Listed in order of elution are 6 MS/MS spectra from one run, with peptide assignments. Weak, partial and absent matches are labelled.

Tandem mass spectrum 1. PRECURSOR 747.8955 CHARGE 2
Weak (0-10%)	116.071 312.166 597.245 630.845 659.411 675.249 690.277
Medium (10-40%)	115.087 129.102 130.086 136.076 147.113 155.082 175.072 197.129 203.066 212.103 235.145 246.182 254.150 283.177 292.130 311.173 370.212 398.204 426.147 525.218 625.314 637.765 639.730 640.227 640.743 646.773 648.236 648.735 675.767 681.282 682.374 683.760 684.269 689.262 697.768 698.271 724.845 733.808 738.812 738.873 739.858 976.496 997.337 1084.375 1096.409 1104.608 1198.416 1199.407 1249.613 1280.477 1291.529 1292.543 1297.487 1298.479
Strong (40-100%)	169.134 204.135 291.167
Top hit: AYGVKDSN[Deamidated]GKIDVK - very likely
Mods: deamidation on N8
Mass error: +2.6 ppm
Matched intensity: 16%
Bonds covered: 6 of 13
Residues whose order the peaks leave open: A1-Y2, V4-K5, D6-N8, G9-D12
Annotated peaks: 129.102 (y1-18) | 147.113 (y1) | 246.182 (y2) | 625.314 (b12^2) | 976.496 (y9) | 292.130 (b3) | 1249.613 (b12) | 136.076 (imm(Y)) | 130.086 (y1-17) | 659.411 (y6) | 630.845 (y12^2)

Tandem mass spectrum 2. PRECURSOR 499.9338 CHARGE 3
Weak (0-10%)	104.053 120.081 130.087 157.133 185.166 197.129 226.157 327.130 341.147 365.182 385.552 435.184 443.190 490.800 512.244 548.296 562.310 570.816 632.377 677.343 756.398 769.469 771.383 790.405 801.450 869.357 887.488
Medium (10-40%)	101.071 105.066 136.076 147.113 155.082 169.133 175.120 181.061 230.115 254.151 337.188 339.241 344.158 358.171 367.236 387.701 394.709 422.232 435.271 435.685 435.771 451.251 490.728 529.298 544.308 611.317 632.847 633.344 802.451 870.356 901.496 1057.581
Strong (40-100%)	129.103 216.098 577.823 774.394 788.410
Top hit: none found

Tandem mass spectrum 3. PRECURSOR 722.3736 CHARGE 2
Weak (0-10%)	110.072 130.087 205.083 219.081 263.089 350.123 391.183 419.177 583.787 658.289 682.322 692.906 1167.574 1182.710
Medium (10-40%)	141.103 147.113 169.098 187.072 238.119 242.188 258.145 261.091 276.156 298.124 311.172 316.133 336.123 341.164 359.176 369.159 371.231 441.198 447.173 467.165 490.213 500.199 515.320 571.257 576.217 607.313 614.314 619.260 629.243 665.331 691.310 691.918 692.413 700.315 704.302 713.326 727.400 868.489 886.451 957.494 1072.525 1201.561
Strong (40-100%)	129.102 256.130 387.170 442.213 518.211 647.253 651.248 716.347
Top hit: LKEDAGIPEVDEK as its M+1 isotope - near certain
Mods: none
Matched intensity: 29%
Bonds covered: 10 of 12
Residues whose order the peaks leave open: P8-V10
Annotated peaks: 129.102 (y1-18) | 716.347 (y6) | 1201.561 (y11) | 665.331 (y12^2) | 727.400 (b7) | 886.451 (y8) | 242.188 (b2) | 1072.525 (y10) | 957.494 (y9) | 371.231 (b3) | 276.156 (y2) | 614.314 (b6) | 147.113 (y1) | 441.198 (int. PEVD) | 258.145 (y2-18) | 391.183 (y3) | 130.087 (y1-17)

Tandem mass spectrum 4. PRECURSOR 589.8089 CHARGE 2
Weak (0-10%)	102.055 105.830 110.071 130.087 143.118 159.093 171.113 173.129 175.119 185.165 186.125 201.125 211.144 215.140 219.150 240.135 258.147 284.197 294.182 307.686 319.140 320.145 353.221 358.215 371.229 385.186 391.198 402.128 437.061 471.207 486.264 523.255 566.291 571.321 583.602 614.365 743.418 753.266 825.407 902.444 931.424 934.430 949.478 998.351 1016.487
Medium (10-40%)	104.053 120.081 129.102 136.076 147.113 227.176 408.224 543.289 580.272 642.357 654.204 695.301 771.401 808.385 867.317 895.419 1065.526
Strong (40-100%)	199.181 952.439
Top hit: ILGSIDGN[Deamidated]NFK - near certain
Mods: deamidation on N8
Mass error: +4.5 ppm
Matched intensity: 64%
Bonds covered: 10 of 10
Residues whose order the peaks leave open: none
Annotated peaks: 952.439 (y9) | 199.181 (a2) | 129.102 (y1-18) | 695.301 (y6) | 580.272 (y5) | 227.176 (b2) | 408.224 (y3) | 120.081 (imm(F)) | 1065.526 (y10) | 808.385 (y7) | 147.113 (y1) | 895.419 (y8) | 934.430 (y9-18) | 523.255 (y4) | 284.197 (b3) | 353.221 (b4-18) | 294.182 (y2) | 240.135 (int. LGS-18) | 201.125 (int. SI) | 173.129 (int. SI-28) | 130.087 (y1-17) | 258.147 (int. LGS) | 371.229 (b4) | 171.113 (int. LG) | 143.118 (int. LG-28) | 391.198 (y3-17) | 402.128 (int. DGN[Deamidated]N)

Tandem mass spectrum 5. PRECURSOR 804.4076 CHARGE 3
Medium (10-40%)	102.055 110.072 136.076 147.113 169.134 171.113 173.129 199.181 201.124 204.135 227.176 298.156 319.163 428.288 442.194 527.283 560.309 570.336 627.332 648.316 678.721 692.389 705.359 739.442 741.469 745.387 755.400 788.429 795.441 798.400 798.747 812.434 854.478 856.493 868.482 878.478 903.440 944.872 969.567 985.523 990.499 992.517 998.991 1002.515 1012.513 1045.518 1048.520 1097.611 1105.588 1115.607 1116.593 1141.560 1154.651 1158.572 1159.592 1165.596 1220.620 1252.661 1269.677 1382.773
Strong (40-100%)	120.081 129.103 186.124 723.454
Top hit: KWVNEGAEMLHLVDLDGALDGK as its M+1 isotope - near certain
Mods: none
Matched intensity: 39%
Bonds covered: 12 of 21
Residues whose order the peaks leave open: N4-L10, L15-D16, G17-L19
Annotated peaks: 129.103 (y1-18) | 186.124 (y2-18) | 110.072 (imm(H)) | 1002.515 (y10) | 648.316 (b11^2) | 204.135 (y2) | 1158.572 (b10) | 798.400 (precursor-17^3) | 1115.607 (y11) | 903.440 (y9) | 788.429 (y8) | 560.309 (y6) | 1048.520 (y20^2) | 319.163 (y3) | 998.991 (y19^2) | 147.113 (y1) | 1252.661 (y12) | 102.055 (imm(E)) | 1141.560 (y21^2) | 745.387 (b13-18^2) | 298.156 (b2-17)

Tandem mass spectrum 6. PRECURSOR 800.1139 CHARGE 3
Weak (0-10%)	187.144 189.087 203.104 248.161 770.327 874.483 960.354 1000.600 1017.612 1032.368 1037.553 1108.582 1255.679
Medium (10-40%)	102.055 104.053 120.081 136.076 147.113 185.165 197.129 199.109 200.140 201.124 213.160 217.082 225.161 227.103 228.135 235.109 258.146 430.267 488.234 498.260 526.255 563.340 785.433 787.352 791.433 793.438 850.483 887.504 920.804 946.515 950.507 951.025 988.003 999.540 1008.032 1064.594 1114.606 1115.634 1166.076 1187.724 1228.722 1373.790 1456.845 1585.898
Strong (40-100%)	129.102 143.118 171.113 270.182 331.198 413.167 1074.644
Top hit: VAVIDNSLEDIIDISEKLVPSK as its M+1 isotope - near certain
Mods: none
Matched intensity: 36%
Bonds covered: 10 of 21
Residues whose order the peaks leave open: V1-A2, D5-L8, E9-I11, I14-L18, P20-S21
Annotated peaks: 331.198 (y3) | 171.113 (b2) | 270.182 (b3) | 129.102 (y1-18) | 143.118 (a2) | 1008.032 (y18^2) | 1228.722 (y11) | 147.113 (y1) | 1115.634 (y10) | 430.267 (y4) | 793.438 (y14^2) | 102.055 (imm(E)) | 1000.600 (y9)

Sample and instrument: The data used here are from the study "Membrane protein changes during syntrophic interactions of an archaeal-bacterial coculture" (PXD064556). Species in the dataset: Nitratidesulfovibrio vulgaris str. Hildenborough and Methanococcus maripaludis S2. The sample: treatment: monoculture; material: whole cells; medium: CCMA medium, anaerobic, 37 °C; time: stationary phase. Protein cleavage by trypsin. Instrument and fragmentation method: Orbitrap Exploris 480, HCD.